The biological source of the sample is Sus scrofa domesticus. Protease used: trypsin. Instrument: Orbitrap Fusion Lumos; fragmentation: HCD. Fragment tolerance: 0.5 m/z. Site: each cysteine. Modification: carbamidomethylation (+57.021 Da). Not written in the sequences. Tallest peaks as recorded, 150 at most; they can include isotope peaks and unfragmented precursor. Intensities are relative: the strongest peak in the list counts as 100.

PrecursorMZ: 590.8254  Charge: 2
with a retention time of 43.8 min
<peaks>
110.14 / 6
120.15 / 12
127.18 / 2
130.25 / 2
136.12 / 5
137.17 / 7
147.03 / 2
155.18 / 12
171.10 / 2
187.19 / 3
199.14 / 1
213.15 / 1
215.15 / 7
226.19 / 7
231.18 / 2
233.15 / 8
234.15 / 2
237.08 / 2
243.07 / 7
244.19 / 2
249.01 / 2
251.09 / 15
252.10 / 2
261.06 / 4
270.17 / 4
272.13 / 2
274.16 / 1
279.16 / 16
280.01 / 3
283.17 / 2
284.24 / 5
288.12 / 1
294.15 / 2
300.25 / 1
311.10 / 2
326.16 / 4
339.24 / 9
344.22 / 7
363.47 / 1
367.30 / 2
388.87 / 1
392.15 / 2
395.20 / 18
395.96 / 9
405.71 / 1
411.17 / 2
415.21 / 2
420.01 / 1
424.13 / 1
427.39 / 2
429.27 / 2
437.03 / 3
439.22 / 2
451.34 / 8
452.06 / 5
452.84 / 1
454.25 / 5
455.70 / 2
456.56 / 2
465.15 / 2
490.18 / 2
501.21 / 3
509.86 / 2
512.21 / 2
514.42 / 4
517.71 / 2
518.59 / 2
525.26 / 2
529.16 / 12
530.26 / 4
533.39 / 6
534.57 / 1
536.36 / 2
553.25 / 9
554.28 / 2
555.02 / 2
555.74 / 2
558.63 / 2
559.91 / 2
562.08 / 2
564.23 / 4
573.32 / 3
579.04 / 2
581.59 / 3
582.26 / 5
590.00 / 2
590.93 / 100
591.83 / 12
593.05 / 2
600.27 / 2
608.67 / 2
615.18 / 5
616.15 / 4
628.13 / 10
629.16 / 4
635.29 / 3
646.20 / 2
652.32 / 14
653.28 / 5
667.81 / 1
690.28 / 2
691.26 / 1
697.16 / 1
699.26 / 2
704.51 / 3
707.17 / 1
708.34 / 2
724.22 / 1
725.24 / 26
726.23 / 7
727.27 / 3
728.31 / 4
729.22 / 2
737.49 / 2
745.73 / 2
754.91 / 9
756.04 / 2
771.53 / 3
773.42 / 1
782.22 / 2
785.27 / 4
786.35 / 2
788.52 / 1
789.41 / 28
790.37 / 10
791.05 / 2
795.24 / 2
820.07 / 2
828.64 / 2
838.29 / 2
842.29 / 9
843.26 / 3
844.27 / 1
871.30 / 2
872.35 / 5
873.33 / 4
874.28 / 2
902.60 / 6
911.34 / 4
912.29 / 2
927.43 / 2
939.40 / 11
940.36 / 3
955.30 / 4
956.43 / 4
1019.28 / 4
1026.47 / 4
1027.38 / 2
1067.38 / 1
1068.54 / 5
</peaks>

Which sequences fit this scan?
DYIHVVDLAK[+8.0142] (99%)

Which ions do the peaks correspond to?
110.14 imm H | 136.12 imm Y | 155.18 y1 | 226.19 y2 | 251.09 a2 | 261.06 b2-H2O | 279.16 b2 | 339.24 y3 | 392.15 b3 | 395.20 y7++ | 454.25 y4 | 501.21 a4 | 529.16 b4 | 530.26 b4 isotope | 533.39 y9++ | 553.25 y5 | 554.28 y5 isotope | 600.27 a5 | 628.13 b5 | 629.16 b5 isotope | 635.29 y6-NH3 | 652.32 y6 | 653.28 y6 isotope | 699.26 a6 | 789.41 y7 | 790.37 y7 isotope | 842.29 b7 | 843.26 b7 isotope | 902.60 y8 | 927.43 a8 | 1026.47 b9 | 1027.38 b9 isotope

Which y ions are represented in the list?
y1, y2, y3, y4, y5, y6, y7, y8 and y9.

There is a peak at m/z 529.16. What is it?
m/z 529.16: b4, the first 4 residues (DYIH), charge 1+.

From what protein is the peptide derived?
UDP-glucose 4-epimerase (GALE, A0A8D0R6C2), residues 240 to 249.

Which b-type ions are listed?
b2, b3, b4, b5, b7 and b9.